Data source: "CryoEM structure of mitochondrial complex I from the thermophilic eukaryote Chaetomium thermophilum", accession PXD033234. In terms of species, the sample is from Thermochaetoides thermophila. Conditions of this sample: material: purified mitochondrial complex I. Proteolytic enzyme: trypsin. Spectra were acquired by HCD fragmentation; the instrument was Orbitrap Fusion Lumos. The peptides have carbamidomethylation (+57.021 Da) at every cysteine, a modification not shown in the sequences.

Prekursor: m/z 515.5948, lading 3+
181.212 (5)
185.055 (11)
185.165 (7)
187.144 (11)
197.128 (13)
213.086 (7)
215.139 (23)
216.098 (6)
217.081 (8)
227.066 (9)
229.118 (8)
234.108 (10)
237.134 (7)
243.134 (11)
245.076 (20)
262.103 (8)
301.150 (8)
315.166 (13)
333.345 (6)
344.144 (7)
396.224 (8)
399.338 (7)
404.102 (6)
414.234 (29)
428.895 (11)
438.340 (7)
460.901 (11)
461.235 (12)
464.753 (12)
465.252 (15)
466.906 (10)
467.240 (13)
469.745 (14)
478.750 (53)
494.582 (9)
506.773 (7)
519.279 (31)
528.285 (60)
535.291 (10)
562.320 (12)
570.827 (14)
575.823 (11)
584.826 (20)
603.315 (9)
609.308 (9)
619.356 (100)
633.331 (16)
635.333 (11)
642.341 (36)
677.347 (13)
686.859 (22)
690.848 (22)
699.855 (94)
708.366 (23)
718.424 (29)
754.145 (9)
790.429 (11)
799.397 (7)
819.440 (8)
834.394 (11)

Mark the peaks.
mz,ion
262.103,y(2)+
708.366,y(11)++
819.440,b(6)+
478.750,b(7)++
528.285,b(8)++
584.826,b(9)++
642.341,b(10)++
699.855,b(11)++
245.076,y(2)-NH3+
635.333,y(10)-NH3++
469.745,b(7)-H2O++
519.279,b(8)-H2O++
575.823,b(9)-H2O++
633.331,b(10)-H2O++
690.848,b(11)-H2O++
229.118,int(LD)
237.134,int(HV)
344.144,int(LDD)

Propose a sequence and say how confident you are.
EERKYLHVLDDQ
Confidence in the match: 0.99

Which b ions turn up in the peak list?
b6, b7, b8, b9, b10 and b11.

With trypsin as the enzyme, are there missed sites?
2 missed, following R3 and K4.